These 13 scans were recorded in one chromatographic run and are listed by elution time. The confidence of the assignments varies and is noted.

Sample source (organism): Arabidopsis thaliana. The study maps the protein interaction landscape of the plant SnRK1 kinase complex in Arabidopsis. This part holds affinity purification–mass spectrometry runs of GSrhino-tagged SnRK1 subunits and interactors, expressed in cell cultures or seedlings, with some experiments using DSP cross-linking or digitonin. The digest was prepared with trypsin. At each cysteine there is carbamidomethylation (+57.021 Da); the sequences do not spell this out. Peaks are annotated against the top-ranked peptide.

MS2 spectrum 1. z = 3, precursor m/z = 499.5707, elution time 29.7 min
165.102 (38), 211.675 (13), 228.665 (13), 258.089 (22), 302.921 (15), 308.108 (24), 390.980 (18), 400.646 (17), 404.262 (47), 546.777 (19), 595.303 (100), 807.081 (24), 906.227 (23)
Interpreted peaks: 404.262 = y(3) +TRK, 546.777 = y(10)++, 595.303 = y(11)++ +P, 308.108 = b(2) +FC, 258.089 = internal-CP
Likeliest peptide: FCPCGGSIVDTRK - 90%
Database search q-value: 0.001

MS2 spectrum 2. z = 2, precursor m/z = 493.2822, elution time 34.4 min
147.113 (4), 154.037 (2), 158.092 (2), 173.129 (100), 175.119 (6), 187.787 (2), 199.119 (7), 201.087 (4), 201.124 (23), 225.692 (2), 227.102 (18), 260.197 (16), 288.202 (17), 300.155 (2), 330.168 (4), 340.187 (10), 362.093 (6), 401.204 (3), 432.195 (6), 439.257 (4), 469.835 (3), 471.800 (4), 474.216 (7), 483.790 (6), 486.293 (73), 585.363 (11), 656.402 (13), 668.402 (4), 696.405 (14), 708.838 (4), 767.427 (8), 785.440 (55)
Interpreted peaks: 147.113 = y(1) +K, 260.197 = y(2) +L, 486.293 = y(4) +PE, 585.363 = y(5) +V, 656.402 = y(6) +A, 785.440 = y(7) +E, 201.124 = b(2) +SI, 330.168 = b(3) +E, 401.204 = b(4) +A, 767.427 = y(7)-H2O, 173.129 = a(2), 201.087 = internal-EA, 227.102 = internal-PE, 300.155 = internal-EAV, 340.187 = internal-PEL, 439.257 = internal-VPEL
Likeliest peptide: SIEAVPELK - 99%
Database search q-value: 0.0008

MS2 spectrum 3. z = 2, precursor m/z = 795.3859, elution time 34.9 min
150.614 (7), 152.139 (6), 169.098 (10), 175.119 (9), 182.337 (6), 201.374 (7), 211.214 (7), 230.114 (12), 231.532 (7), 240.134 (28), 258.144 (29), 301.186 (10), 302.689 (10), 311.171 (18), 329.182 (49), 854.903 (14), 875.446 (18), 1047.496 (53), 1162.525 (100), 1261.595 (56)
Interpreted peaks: 175.119 = y(1) +R, 875.446 = y(7), 1047.496 = y(9) +GD, 1162.525 = y(10) +D, 1261.595 = y(11) +V, 258.144 = b(3) +VSA, 329.182 = b(4) +A, 169.098 = b(2)-H2O, 240.134 = b(3)-H2O, 311.171 = b(4)-H2O, 301.186 = a(4), 230.114 = internal-SAA
Likeliest peptide: VSAAVDGDELTVEER - 90%
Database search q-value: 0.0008

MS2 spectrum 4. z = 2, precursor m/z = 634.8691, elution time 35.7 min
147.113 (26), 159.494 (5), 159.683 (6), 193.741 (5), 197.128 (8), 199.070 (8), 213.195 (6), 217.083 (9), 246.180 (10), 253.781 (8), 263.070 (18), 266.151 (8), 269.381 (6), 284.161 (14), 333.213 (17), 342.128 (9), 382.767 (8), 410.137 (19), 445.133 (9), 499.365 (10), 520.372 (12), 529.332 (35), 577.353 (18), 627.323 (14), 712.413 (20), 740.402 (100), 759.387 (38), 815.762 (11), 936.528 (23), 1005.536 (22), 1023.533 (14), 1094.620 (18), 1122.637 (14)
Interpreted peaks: 147.113 = y(1) +K, 246.180 = y(2) +V, 333.213 = y(3) +S, 529.332 = y(5) +PV, 577.353 = y(11)++, 627.323 = b(6), 740.402 = b(7) +I, 936.528 = b(9) +PV, 1122.637 = b(11) +SV, 1005.536 = b(10)-H2O, 712.413 = a(7), 197.128 = internal-PV, 266.151 = internal-PVS-H2O, 284.161 = internal-PVS
Likeliest peptide: DRAGNLIPVSVK - 99%
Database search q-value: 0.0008

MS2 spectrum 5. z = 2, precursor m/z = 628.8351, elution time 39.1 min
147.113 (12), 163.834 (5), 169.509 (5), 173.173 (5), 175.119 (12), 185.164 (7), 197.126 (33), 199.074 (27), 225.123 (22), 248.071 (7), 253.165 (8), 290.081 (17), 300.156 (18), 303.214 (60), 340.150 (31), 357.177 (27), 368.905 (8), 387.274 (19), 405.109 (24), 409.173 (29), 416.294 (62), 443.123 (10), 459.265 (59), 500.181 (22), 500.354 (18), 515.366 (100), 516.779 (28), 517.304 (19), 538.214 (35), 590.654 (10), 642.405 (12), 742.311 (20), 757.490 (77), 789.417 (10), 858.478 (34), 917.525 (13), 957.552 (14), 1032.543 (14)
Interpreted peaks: 147.113 = y(1) +K, 303.214 = y(2) +R, 416.294 = y(3) +I, 515.366 = y(4) +V, 757.490 = y(6) +EL, 917.525 = y(7) +C, 459.265 = y(7)++, 1032.543 = y(8) +D, 516.779 = y(8)++, 225.123 = b(2) +[-17.0265]-QL, 340.150 = b(3) +D, 500.181 = b(4) +C, 742.311 = b(6) +EL, 197.126 = a(2), 290.081 = internal-CE, 405.109 = internal-DCE
Likeliest peptide: [-17.0265]-QLDCELVIRK - 70%; [-17.0265]-QLDCEIVIRK - 30%
I/L variants: identical fragment masses.

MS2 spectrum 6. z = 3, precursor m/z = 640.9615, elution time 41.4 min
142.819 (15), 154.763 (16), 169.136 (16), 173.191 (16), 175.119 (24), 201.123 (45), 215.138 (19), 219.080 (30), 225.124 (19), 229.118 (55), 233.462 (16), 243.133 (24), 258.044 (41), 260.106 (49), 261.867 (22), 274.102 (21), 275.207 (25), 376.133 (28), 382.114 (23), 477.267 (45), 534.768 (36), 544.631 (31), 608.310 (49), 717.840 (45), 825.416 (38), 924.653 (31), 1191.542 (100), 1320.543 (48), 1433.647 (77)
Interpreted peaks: 275.207 = y(2) +KK, 477.267 = y(4) +SD, 608.310 = y(5) +M, 1191.542 = y(10), 1433.647 = y(12) +LE, 229.118 = b(2) +ID, 201.123 = a(2), 274.102 = internal-ESG
Likeliest peptide: IDMQLESGEYFMSDKK - 90%
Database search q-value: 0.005

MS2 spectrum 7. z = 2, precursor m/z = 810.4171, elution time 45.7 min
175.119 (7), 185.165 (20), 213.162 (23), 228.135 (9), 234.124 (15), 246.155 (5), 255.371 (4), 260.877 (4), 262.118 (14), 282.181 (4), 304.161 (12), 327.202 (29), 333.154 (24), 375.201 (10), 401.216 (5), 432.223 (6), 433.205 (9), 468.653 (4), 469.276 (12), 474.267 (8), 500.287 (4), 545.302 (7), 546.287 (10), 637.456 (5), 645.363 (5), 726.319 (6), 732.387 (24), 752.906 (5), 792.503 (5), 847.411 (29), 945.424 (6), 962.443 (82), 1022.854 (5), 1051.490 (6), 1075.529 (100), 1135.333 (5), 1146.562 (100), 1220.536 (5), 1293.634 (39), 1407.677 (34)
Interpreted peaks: 175.119 = y(1) +R, 304.161 = y(2) +E, 433.205 = y(3) +E, 546.287 = y(4) +L, 645.363 = y(5) +V, 732.387 = y(6) +S, 847.411 = y(7) +D, 962.443 = y(8) +D, 1075.529 = y(9) +I, 1146.562 = y(10) +A, 1293.634 = y(11) +F, 1407.677 = y(12) +N, 213.162 = b(2) +VL, 327.202 = b(3) +N, 474.267 = b(4) +F, 545.302 = b(5) +A, 945.424 = y(8)-NH3, 185.165 = a(2), 228.135 = internal-LN, 234.124 = internal-NF-CO, 262.118 = internal-NF, 333.154 = internal-NFA, 375.201 = internal-LNF
Likeliest peptide: VLNFAIDDSVLEER - 99%
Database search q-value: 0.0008

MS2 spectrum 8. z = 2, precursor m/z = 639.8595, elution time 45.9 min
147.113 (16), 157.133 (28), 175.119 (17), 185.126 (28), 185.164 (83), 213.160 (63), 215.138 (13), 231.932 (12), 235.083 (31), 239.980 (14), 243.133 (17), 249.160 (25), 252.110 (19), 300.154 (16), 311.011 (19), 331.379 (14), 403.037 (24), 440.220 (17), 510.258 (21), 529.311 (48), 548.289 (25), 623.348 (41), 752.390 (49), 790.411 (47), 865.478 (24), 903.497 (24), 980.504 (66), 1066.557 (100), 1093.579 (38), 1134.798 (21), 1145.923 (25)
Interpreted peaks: 147.113 = y(1) +K, 548.289 = y(4) +CLQ, 790.411 = y(6) +LE, 903.497 = y(7) +L, 1066.557 = y(8) +Y, 213.160 = b(2) +IV, 185.164 = a(2)
Likeliest peptide: IVYLLECLQK - 95%
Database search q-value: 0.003
Likely co-fragmented peptide: LALDLEIATYR (2+), giving 175.119 = y(1), 185.126 = b(2), 623.348 = y(5), 752.390 = y(6), 865.478 = y(7), 980.504 = y(8)

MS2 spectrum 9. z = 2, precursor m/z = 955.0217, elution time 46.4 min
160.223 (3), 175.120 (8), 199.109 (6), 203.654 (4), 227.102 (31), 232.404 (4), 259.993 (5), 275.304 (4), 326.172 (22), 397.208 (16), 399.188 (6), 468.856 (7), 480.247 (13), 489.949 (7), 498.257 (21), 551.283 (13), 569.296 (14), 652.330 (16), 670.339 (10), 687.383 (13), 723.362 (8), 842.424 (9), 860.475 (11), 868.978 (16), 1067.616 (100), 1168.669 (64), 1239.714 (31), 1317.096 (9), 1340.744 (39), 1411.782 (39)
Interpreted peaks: 175.120 = y(1) +R, 687.383 = y(7), 1067.616 = y(11), 1168.669 = y(12) +T, 1239.714 = y(13) +A, 1340.744 = y(14) +T, 1411.782 = y(15) +A, 868.978 = y(18)++ +PEV, 399.188 = b(4), 498.257 = b(5) +V, 569.296 = b(6) +A, 670.339 = b(7) +T, 842.424 = b(9) +AT, 860.475 = y(18)-NH3++, 480.247 = b(5)-H2O, 551.283 = b(6)-H2O, 652.330 = b(7)-H2O, 723.362 = b(8)-H2O, 199.109 = internal-TP, 227.102 = internal-PE, 326.172 = internal-PEV, 397.208 = internal-PEVA
Likeliest peptide: ATPEVATATPLGLGLGGLDR - 90%
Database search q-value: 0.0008

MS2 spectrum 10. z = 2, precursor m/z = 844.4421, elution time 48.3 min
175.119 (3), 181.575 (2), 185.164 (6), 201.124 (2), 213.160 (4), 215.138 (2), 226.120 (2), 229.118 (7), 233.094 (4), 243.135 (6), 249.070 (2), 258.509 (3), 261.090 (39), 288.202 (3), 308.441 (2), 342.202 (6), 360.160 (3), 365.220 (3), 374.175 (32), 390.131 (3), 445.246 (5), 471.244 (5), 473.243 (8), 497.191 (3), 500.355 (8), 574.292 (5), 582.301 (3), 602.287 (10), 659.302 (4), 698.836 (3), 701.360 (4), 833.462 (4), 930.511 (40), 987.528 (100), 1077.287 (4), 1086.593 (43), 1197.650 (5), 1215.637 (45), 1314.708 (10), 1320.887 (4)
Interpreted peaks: 175.119 = y(1) +R, 288.202 = y(2) +I, 500.355 = y(4) +LV, 833.462 = y(7) +SMD, 930.511 = y(8) +P, 987.528 = y(9) +G, 1086.593 = y(10) +V, 1215.637 = y(11) +E, 1314.708 = y(12) +V, 261.090 = b(2) +ME, 374.175 = b(3) +L, 473.243 = b(4) +V, 602.287 = b(5) +E, 701.360 = b(6) +V, 233.094 = a(2), 445.246 = a(4), 574.292 = a(5), 185.164 = internal-LV-CO, 201.124 = internal-VE-CO, 213.160 = internal-LV, 215.138 = internal-EL-CO, 229.118 = internal-VE, 243.135 = internal-EL, 342.202 = internal-ELV, 360.160 = internal-MDL, 471.244 = internal-ELVE
Likeliest peptide: MELVEVGPSMDLVIR - 99%
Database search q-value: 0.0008

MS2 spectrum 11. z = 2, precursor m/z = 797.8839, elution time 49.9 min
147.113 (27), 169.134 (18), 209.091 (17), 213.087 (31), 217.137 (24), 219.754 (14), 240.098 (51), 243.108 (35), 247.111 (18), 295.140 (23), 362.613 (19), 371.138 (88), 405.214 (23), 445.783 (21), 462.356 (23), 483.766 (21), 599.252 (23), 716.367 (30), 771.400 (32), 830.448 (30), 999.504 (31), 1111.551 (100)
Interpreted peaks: 147.113 = y(1) +K, 1111.551 = y(9), 240.098 = b(2) +[-17.0265]-QQ, 371.138 = b(3) +M, 599.252 = b(5) +ID, 405.214 = internal-YIQ
Likeliest peptide: [-17.0265]-QQMIDCYIQTLAK - 90%
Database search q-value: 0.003

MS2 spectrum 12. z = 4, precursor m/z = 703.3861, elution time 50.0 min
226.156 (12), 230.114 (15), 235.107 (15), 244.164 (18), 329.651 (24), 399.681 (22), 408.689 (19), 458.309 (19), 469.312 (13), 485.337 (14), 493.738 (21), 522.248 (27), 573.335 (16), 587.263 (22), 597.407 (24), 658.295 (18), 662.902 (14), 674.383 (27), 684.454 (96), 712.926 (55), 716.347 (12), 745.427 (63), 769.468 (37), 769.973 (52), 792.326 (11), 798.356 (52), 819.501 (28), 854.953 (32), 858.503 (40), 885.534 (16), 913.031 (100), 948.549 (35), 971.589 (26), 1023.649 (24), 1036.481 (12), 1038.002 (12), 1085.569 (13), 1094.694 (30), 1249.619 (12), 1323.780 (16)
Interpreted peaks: 244.164 = y(2) +PK, 469.312 = y(4) +PK, 597.407 = y(5) +K, 1023.649 = y(9), 1094.694 = y(10) +A, 1323.780 = y(12) +TQ, 712.926 = y(13)++ +T, 769.468 = y(14)++ +L, 913.031 = y(17)++ +GMV, 948.549 = y(18)++ +A, 587.263 = b(5), 658.295 = b(6) +A, 226.156 = y(2)-H2O, 798.356 = b(8)-H2O, 230.114 = internal-AAS, 769.973 = y(14)++ isotope
Likeliest peptide: CALQNAASVAGMVLTTQAIVVDKPKPK - 90%
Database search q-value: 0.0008

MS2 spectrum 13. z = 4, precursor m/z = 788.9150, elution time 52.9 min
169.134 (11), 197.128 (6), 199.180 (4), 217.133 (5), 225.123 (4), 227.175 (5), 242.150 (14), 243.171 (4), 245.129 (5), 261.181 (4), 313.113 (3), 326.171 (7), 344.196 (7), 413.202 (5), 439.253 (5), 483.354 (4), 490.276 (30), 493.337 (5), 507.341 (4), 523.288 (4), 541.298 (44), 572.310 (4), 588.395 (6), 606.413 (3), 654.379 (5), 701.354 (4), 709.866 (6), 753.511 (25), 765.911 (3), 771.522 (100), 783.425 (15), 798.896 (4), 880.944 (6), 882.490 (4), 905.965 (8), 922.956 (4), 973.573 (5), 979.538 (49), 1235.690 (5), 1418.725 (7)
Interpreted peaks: 541.298 = y(5), 654.379 = y(6) +L, 783.425 = y(7) +E, 882.490 = y(8) +V, 979.538 = y(9) +P, 490.276 = y(9)++, 242.150 = b(2) +IQ, 765.911 = b(13)++, 523.288 = y(5)-H2O, 225.123 = b(2)-NH3, 326.171 = internal-PVE, 344.196 = internal-PFV, 439.253 = internal-PVEL, 572.310 = internal-PFVLD, 701.354 = internal-PFVLDE
Likeliest peptide: IQPFVLDELKEAFELNDTAPVELPPAEK - 90%
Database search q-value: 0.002